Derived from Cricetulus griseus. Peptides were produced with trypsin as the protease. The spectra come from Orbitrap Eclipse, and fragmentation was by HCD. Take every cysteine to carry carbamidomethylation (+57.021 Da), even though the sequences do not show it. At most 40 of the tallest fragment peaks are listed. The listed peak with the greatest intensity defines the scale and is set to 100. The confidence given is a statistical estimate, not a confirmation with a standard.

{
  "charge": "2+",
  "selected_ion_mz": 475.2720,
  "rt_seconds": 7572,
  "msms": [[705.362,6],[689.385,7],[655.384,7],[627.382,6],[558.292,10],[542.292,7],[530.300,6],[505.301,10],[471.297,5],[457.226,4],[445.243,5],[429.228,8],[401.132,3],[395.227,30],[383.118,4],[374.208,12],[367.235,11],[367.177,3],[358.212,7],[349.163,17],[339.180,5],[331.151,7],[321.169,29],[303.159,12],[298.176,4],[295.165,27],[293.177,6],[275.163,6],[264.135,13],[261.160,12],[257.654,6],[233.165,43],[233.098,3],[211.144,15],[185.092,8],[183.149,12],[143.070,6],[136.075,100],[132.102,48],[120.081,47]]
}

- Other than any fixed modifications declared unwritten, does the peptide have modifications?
  No, nothing to report.

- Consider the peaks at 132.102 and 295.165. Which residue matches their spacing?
  The residue mass of tyrosine (Y) is 163.063, which matches the gap of 163.063.

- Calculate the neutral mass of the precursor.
  First m/z − 1.00728, then × 2: 948.529 Da.

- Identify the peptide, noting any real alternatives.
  {"FLPSPLYL": "high, 98%"}

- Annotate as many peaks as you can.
    120.081 imm F
  132.102 y1
  136.075 imm Y
  183.149 int LP-CO
  185.092 int PS
  211.144 int LP
  233.165 a2
  261.160 b2
  295.165 y2
  298.176 int LPS
  358.212 b3
  374.208 int PLY
  395.227 int LPSP
  445.243 b4
  505.301 y4
  542.292 b5
  558.292 int PSPLY
  627.382 a6
  655.384 b6
  689.385 y6